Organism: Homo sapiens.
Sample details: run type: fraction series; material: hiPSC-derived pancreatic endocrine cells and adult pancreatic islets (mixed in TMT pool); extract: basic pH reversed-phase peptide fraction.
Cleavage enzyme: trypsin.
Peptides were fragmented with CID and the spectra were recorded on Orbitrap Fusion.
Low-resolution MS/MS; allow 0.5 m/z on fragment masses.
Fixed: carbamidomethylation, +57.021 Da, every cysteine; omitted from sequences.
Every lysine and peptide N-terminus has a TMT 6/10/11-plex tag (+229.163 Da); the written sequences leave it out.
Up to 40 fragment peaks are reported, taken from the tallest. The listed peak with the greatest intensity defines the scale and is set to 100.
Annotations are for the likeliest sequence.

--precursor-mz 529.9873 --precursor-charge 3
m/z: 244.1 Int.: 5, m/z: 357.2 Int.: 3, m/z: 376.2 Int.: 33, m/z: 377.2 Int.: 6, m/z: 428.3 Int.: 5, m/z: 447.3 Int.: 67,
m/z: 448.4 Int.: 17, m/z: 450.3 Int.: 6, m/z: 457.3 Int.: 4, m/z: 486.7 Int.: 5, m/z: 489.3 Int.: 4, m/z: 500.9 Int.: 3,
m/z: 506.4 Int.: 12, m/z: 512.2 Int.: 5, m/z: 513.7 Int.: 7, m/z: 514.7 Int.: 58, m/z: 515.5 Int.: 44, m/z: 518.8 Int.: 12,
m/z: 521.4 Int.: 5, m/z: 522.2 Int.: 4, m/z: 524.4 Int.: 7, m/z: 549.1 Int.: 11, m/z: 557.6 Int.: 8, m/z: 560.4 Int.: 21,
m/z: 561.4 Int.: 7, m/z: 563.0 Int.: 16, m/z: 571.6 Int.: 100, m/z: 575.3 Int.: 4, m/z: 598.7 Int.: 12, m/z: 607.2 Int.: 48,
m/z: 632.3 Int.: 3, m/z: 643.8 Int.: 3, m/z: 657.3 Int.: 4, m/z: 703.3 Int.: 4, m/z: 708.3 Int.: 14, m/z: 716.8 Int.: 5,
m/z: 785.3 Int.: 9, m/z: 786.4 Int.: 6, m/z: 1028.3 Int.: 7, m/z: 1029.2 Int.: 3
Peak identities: y1+ at 376.2, y2+ at 447.3, y3+ at 560.4, b2+ at 457.3, b4+ at 657.3, b5+ at 785.3, b6++ at 450.3, b7++ at 514.7, b8++ at 571.6, b9++ at 607.2, y8-H2O++ or y8-NH3++ at 557.6, y1+ isotope at 377.2, y2+ isotope at 448.4, y3+ isotope at 561.4, b5+ isotope at 786.4
Best hit: NLSLQNEIAK
Conf.: secure, 99%
Calculated mass: 1586.9398 Da
Matched intensity: 66%
Cleavages seen: 7 of 9
Species: Homo sapiens
Neutral mass: 1586.940 Da
Residues the ladder does not order: N1-L2, S3-L4